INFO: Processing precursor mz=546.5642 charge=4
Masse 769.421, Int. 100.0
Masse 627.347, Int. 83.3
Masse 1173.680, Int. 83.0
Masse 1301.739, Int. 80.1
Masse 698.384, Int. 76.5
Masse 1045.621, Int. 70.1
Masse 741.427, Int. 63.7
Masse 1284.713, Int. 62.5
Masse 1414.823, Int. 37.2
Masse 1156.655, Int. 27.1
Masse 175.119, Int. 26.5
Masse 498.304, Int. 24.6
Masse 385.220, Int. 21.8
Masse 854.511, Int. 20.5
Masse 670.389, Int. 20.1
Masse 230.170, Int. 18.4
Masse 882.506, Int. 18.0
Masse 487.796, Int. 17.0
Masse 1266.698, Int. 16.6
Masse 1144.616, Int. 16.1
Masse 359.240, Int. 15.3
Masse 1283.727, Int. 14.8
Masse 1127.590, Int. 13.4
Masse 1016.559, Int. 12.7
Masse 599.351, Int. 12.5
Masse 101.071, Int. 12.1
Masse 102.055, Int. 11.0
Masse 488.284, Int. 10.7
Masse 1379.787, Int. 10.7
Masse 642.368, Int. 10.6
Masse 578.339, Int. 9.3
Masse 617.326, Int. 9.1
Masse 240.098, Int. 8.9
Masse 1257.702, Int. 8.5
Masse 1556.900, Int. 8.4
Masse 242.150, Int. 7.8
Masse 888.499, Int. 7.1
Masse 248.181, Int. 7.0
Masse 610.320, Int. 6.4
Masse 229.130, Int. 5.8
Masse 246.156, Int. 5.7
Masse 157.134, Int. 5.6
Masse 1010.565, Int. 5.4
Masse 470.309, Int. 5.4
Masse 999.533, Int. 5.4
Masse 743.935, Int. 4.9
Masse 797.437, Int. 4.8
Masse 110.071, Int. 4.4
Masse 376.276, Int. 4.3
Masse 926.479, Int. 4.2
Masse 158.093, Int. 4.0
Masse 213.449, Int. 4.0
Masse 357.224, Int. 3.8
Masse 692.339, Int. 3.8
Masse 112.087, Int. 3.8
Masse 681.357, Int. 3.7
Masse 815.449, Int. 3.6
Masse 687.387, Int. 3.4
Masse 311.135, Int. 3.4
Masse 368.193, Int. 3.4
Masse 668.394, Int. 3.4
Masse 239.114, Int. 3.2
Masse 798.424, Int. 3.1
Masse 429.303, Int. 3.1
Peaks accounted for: 175.119 [y1 +R], 246.156 [y2 +A], 359.240 [y3 +L], 488.284 [y4 +E], 617.326 [y5 +E], 487.796 [y6++ +K(+229.16)], 1045.621 [y7 +A], 1173.680 [y8 +Q], 1301.739 [y9 +Q], 1414.823 [y10 +L], 1556.900 [y12 +AA], 385.220 [b3 +RVE], 498.304 [b4 +L], 627.347 [b5 +E], 698.384 [b6 +A], 769.421 [b7 +A], 882.506 [b8 +L], 1010.565 [b9 +Q], 158.093 [y1-NH3], 229.130 [y2-NH3], 1156.655 [y8-NH3], 578.339 [y8-H2O++], 1283.727 [y9-H2O], 1284.713 [y9-NH3], 642.368 [y9-H2O++], 368.193 [b3-NH3], 610.320 [b5-NH3], 681.357 [b6-NH3], 357.224 [a3], 470.309 [a4], 599.351 [a5], 670.389 [a6], 741.427 [a7], 854.511 [a8], 242.150 [int(LQ)], 429.303 [int(AK(+229.16))], 687.387 [int(AK(+229.16)EE)], 101.071 [immonium Q], 102.055 [immonium E], 112.087 [immonium R-NH3], 230.170 [tag ion]
Possible sequences: {"RVELEAALQQAK(+229.16)EELAR": 0.99}
Formula: C91[13C]4H164N27[15N]O30
Calculated mass: 2182.2273 Da
Bond coverage: 14 of 16
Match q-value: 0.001
Source protein: Keratin, type II cytoskeletal 4 (KRT4, P19013)
Protein's organism: Homo sapiens
Observed mass: 2182.228 Da

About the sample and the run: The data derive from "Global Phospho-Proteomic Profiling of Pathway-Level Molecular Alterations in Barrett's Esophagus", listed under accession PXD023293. organism=Homo sapiens. The digestion used trypsin. Recorded on Q Exactive HF-X. The software merged each recognised isotope cluster into one peak at charge 1.